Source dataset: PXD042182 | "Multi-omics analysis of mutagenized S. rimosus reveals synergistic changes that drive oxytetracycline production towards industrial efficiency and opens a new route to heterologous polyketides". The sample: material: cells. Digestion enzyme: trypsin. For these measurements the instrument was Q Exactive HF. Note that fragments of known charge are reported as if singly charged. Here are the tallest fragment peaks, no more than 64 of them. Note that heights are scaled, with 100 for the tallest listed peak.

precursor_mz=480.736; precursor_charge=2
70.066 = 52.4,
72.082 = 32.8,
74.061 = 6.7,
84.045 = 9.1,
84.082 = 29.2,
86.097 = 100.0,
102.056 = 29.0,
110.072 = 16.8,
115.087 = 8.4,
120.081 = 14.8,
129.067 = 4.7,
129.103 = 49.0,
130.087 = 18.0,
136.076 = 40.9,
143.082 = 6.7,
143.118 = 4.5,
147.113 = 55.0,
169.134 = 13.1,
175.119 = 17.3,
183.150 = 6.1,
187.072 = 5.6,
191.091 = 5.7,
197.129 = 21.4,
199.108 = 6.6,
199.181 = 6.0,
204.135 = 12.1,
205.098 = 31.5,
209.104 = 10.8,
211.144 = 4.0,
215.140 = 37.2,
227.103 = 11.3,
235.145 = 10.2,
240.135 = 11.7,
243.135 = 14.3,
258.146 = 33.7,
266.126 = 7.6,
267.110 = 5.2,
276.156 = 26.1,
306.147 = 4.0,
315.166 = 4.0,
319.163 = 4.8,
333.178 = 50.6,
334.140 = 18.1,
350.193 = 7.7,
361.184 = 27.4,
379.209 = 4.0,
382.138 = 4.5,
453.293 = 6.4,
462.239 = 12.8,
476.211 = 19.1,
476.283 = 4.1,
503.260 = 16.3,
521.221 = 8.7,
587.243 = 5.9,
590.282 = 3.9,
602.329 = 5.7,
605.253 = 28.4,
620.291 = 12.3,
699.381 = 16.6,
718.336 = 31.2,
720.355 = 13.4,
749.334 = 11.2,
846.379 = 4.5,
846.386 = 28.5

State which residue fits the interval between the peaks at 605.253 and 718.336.
That is a gap of 113.083, so it matches leucine or isoleucine (L/I) (residue mass 113.084).

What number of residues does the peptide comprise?
It contains 8 residues.

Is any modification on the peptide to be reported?
No modification to report.

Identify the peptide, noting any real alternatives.
EILEDGER
Estimated confidence: 0.99

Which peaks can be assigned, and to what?
84.045 -> immonium E-18 | 86.097 -> immonium L/I | 102.056 -> a_1 | 175.119 -> y_1 | 215.140 -> a_2 | 243.135 -> b_2 | 361.184 -> y_3 | 476.211 -> y_4 | 587.243 -> y_5-18 | 605.253 -> y_5 | 718.336 -> y_6

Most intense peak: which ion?
That peak, m/z 86.097, is immonium L/I: the immonium ion of leucine or isoleucine.

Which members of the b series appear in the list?
b2.

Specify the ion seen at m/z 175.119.
m/z: 175.119 | Ion: y_1 | Description: the last residue (R), charge 1+